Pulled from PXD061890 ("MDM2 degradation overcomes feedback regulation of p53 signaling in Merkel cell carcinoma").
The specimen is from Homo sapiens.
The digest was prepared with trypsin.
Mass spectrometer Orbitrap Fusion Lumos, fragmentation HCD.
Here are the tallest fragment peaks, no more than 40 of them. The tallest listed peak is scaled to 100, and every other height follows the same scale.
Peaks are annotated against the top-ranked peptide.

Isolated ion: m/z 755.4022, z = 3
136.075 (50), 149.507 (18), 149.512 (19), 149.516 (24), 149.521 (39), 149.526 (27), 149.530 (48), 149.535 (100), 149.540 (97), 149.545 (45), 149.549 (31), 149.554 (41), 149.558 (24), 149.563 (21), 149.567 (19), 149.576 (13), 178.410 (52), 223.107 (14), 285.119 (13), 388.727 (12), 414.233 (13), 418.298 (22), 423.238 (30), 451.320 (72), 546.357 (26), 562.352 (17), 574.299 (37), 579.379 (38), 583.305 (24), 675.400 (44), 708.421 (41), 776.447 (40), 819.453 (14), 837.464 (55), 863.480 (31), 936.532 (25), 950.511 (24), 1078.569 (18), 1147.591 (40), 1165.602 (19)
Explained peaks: y1 (451.320), y2 (579.379), y3 (708.421), y4 (837.464), y5 (936.532), b1 (418.298), b2 (546.357), b3 (675.400), b4 (776.447), b5 (863.480), b6 (950.511), b7 (1078.569), b8 (1165.602), y2-NH3 (562.352), y4-H2O (819.453), b8-H2O (1147.591), imm(Y) (136.075)
Leading candidate: [TMTpro]-LQETSSQSYVEEQK[TMTpro]
Probability correct: 0.99
Other possibilities: none in contention
Calculated monoisotopic mass: 2263.1829 Da
Precursor mass error: +0.8 ppm
Share of listed intensity explained: 43%
Bonds covered: 13 of 13
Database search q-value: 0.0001
Taxon: Homo sapiens
Observed mass: 2263.185 Da
Order not shown by the fragments: none